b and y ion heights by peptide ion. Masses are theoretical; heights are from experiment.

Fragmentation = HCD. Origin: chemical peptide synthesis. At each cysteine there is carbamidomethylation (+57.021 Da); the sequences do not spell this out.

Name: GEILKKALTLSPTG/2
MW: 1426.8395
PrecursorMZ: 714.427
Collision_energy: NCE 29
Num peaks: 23
177.087 7 y2
187.071 8 b2
274.140 100 y3
300.155 21 b3
361.172 24 y4
413.239 6 b4
541.334 1 b5
564.853 2 y11++
575.304 3 y6
577.861 4 b11++
621.395 3 y12++
626.387 5 b12++
669.429 3 b6
676.911 4 b13++
688.388 1 y7
740.466 5 b7
853.551 7 b8
887.520 4 y9
954.598 5 b9
1015.615 4 y10
1067.682 10 b10
1128.699 2 y11
1154.714 24 b11

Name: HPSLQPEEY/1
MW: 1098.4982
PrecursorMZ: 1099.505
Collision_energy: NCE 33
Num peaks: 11
235.119 100 b2
311.124 6 y2
322.151 9 b3
435.235 11 b4
440.166 3 y3
537.219 82 y4
563.294 53 b5
665.278 5 y5
865.394 3 y7
918.432 10 b8
962.447 17 y8

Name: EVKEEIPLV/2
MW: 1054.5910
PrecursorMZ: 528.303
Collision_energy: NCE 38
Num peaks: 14
118.086 55 y1
229.118 8 b2
231.170 52 y2
308.153 2 b5++
328.223 79 y3
357.213 14 b3
364.695 2 b6++
413.221 2 b7++
486.256 32 b4
615.298 90 b5
728.383 100 b6
825.435 12 b7
827.487 3 y7
938.519 3 b8

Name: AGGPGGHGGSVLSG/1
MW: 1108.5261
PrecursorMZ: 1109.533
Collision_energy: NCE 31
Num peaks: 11
534.242 100 b7
591.263 52 b8
648.285 30 b9
713.358 50 y8
735.317 47 b10
834.385 73 b11
924.453 45 y11
947.469 78 b12
981.475 30 y12
1034.501 33 b13
1038.496 21 y13

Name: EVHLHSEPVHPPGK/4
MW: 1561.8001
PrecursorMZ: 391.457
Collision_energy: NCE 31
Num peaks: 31
147.113 19 y1
199.624 56 y4++
204.134 23 y2
229.118 3 b2
235.122 6 b6+++
244.478 1 y7+++
268.153 7 y5++
301.187 86 y3
308.664 3 b5++
317.687 1 y6++
352.180 2 b6++
362.189 6 y10+++
366.177 5 b3
366.214 15 y7++
389.196 3 b10+++
398.240 100 y4
399.884 1 y11+++
445.570 2 y12+++
465.227 3 b8++
474.251 1 y9++
479.261 3 b4
535.299 12 y5
542.780 3 y10++
599.322 8 y11++
616.320 4 b5
634.367 3 y6
703.352 2 b6
731.420 12 y7
832.395 4 b7
947.495 1 y9
1028.516 2 b9

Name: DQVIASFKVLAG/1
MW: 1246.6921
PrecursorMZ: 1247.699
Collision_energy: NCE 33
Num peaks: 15
244.093 56 b2
343.161 100 b3
456.245 45 b4
487.324 23 y5
527.282 38 b5
614.314 25 b6
634.392 9 y6
721.424 5 y7
761.383 14 b7
792.461 8 y8
889.478 7 b8
905.545 4 y9
988.546 92 b9
1101.630 39 b10
1172.667 15 b11

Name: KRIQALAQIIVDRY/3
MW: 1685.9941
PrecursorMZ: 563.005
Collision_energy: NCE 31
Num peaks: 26
182.081 32 y1
263.677 1 b4++
285.203 6 b2
299.195 6 b5++
333.184 6 y5++
338.182 14 y2
355.737 12 b6++
389.727 2 y6++
391.256 11 b7++
398.287 2 b3
453.209 18 y3
453.756 1 y7++
455.285 43 b8++
511.827 21 b9++
526.346 6 b4
552.278 70 y4
568.369 4 b10++
597.383 15 b5
665.362 100 y5
710.467 18 b6
778.446 50 y6
781.504 23 b7
906.504 16 y7
909.563 26 b8
977.541 10 y8
1022.647 7 b9

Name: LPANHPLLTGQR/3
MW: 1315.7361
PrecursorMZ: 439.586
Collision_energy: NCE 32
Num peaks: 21
175.119 7 y1
211.144 13 b2
231.127 1 y4++
303.178 2 y2
315.672 11 b6++
360.199 13 y3
372.214 3 b7++
392.737 18 y7++
396.224 3 b4
461.247 42 y4
518.288 7 y9++
533.283 5 b5
553.807 16 y10++
574.331 55 y5
602.333 36 y11++
630.336 6 b6
687.415 20 y6
743.420 3 b7
784.468 100 y7
921.526 6 y8
1035.569 2 y9

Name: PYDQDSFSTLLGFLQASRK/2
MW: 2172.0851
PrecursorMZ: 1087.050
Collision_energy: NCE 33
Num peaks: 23
147.113 4 y1
261.123 22 b2
376.150 62 b3
390.246 12 y3
461.283 22 y4
504.209 27 b4
589.342 24 y5
619.236 53 b5
702.426 26 y6
706.268 8 b6
849.494 12 y7
906.516 100 y8
956.992 14 y17++
1019.600 63 y9
1038.523 8 y18++
1132.684 37 y10
1154.500 6 b10
1233.731 37 y11
1320.763 73 y12
1467.832 21 y13
1554.864 47 y14
1669.891 26 y15
1912.976 10 y17

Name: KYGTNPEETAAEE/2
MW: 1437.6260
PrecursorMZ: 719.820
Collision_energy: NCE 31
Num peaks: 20
148.060 91 y1
277.103 58 y2
348.140 31 y3
395.690 7 b7++
419.177 7 y4
450.235 13 b4
460.211 11 b8++
510.735 33 b9++
520.225 11 y5
546.254 29 b10++
564.278 36 b5
581.772 27 b11++
646.294 7 b12++
790.373 22 b7
875.363 22 y8
919.416 44 b8
1020.463 47 b9
1091.500 84 b10
1162.537 100 b11
1291.580 27 b12

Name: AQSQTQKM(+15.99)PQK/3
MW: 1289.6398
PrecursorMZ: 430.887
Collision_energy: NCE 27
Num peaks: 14
147.113 6 y1
200.103 21 b2
287.135 2 b3
324.181 2 y5++
372.224 13 y3
388.210 2 y6++
438.734 7 y7++
502.763 3 y8++
519.260 5 y4
546.279 100 y9++
610.309 10 y10++
647.354 7 y5
775.413 4 y6
876.461 9 y7

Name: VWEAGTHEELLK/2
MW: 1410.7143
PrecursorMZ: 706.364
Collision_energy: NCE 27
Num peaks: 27
147.113 19 y1
260.197 11 y2
286.155 81 b2
373.281 6 y3
415.198 30 b3
463.751 2 y8++
486.235 8 b4
499.269 13 y9++
502.324 6 y4
520.228 1 b9++
543.256 2 b5
563.791 31 y10++
576.770 2 b10++
631.366 7 y5
644.304 2 b6
656.830 71 y11++
768.425 15 y6
781.363 4 b7
869.473 11 y7
910.405 4 b8
926.494 46 y8
997.531 66 y9
1039.448 8 b9
1126.574 100 y10
1152.532 15 b10
1265.616 15 b11
1312.653 5 y11